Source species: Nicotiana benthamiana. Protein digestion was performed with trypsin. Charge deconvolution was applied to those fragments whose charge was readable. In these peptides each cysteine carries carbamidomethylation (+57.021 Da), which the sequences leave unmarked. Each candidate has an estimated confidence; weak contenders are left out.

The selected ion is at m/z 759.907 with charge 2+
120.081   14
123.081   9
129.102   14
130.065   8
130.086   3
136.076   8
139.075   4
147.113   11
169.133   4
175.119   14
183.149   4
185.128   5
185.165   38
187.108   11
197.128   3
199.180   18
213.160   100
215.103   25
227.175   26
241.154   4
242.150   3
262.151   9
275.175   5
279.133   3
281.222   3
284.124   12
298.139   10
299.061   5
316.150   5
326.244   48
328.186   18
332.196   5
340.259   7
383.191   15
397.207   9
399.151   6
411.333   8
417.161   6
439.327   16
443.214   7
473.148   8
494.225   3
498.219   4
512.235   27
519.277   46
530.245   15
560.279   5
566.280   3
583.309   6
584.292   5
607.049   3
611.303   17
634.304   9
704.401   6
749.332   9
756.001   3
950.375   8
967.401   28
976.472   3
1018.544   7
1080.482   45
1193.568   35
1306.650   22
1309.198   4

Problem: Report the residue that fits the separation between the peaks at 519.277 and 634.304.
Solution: Difference 115.027, in line with aspartate (D) (residue mass 115.027).

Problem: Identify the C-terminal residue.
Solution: K, lysine.

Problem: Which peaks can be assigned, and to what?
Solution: y1 +K (147.113) | y5 (519.277) | y6 +D (634.304) | y7 +D (749.332) | y8 +W(diox) (967.401) | y9 +I (1080.482) | y10 +L (1193.568) | y11 +L (1306.650) | b2 +VL (213.160) | b3 +L (326.244) | b4 +L (439.327) | y1-H2O (129.102) | y1-NH3 (130.086) | y8-NH3 (950.375) | a2 (185.165) | a4 (411.333) | LL-CO internal (199.180) | LL internal (227.175) | LLL internal (340.259)

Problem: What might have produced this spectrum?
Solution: VLLLIW(diox)DDPTSSK (good, 90%)

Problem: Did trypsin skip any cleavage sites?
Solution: No.